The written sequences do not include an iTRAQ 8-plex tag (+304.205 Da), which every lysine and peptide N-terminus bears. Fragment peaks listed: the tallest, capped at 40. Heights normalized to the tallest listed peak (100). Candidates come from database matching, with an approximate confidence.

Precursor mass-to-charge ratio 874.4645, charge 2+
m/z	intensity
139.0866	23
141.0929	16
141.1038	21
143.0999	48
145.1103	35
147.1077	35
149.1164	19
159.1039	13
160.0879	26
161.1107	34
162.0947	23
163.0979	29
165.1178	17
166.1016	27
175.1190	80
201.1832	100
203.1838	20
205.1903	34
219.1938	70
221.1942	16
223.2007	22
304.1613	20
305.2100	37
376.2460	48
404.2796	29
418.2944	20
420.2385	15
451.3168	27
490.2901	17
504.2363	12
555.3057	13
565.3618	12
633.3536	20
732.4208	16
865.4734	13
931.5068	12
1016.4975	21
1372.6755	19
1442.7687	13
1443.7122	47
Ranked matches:
  ANLEAQIAEAEER, very likely, 90%
Modified residues: only the fixed ones
Precursor mass error: +5.1 ppm
Matched intensity: 25%
Bond coverage: 7 of 12
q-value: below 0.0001
Measured neutral mass: 1746.914 Da
Residues whose order the peaks leave open: L3-E4, A5-Q6, I7-E9, A10-E11
Annotation: 175.1190 [y1] | 376.2460 [b1] | 305.2100 [cleaved tag] | 1016.4975 [y9] | 304.1613 [y2] | 1372.6755 [y12] | 490.2901 [b2] | 732.4208 [b4] | 931.5068 [b6] | 504.2363 [y4]

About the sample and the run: The sample comes from Acanthochromis polyacanthus. Sample details: material: whole brain; time: juvenile, 5 weeks old; extract: protein, tryptic peptides, SCX fractionated; mixed channels: control and elevated CO2 (short-term, long-term, inter-generational) for sensitive and tolerant parental phenotypes. Proteins were digested with trypsin. What were the spectra measured on? Q Exactive HF.